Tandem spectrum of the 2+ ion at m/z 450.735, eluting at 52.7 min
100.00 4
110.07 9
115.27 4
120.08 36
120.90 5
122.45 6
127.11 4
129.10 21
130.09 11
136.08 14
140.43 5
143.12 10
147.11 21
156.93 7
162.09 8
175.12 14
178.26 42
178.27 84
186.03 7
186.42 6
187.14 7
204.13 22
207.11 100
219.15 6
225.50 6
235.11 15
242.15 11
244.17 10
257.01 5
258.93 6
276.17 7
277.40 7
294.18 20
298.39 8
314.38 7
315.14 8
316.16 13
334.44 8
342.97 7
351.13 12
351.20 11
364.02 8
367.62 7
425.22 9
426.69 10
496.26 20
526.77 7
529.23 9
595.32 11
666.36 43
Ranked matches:
1. SFAVAMFK - 0.99
Cleavages seen: 6 of 7 | From protein: Very long-chain specific acyl-CoA dehydrogenase, mitochondrial (ACADVL, A0A096P2M9) | Location: 72-79 | Neutral mass: 899.455 Da | Stretches of unproven order: S1-F2
Peak assignments: y1 (147.11) | y2 (294.18) | y3 (425.22) | y4 (496.26) | y5 (595.32) | y6 (666.36) | b2 (235.11) | y1-H2O (129.10) | y1-NH3 (130.09) | a2 (207.11) | internal-AVA (242.15) | immonium F (120.08)

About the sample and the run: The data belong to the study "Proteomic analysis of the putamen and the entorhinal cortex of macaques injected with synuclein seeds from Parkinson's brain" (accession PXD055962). Sample conditions: organism: Papio (baboon). Digestion: trypsin. How were the spectra acquired? On Orbitrap Fusion Lumos, using HCD.